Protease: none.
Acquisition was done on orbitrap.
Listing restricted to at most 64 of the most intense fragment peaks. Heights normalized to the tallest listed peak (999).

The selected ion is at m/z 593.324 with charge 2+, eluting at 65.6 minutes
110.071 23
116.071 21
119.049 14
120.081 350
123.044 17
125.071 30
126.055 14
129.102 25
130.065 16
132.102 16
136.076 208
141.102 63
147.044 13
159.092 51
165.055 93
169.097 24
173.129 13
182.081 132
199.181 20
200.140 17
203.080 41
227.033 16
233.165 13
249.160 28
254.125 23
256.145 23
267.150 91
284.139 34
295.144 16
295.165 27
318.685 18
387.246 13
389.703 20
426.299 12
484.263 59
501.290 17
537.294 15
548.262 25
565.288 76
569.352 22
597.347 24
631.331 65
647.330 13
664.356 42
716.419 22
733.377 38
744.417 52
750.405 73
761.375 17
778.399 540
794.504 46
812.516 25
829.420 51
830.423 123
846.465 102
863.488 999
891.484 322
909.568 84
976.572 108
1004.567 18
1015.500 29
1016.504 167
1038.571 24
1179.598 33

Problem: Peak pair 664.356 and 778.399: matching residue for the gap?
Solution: Taking the difference yields 114.043, in agreement with asparagine (N), residue mass 114.043.

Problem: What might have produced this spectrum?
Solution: FFNRVNLIY
Match confidence: 99%

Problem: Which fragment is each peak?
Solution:
ion	m/z
F immonium	120.081
Y immonium	136.076
y1	182.081
a2	267.150
b2	295.144
y2	295.165
b6^2	389.703
int(NRVN)	484.263
a4	537.294
b4-NH3	548.262
b4	565.288
b5-NH3	647.330
b5	664.356
a6	750.405
b6-NH3	761.375
b6	778.399
a7	863.488
b7	891.484
a8	976.572
b8	1004.567
y8	1038.571

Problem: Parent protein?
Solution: MOB kinase activator 3A (MOB3A, Q96BX8), residues 68 to 76.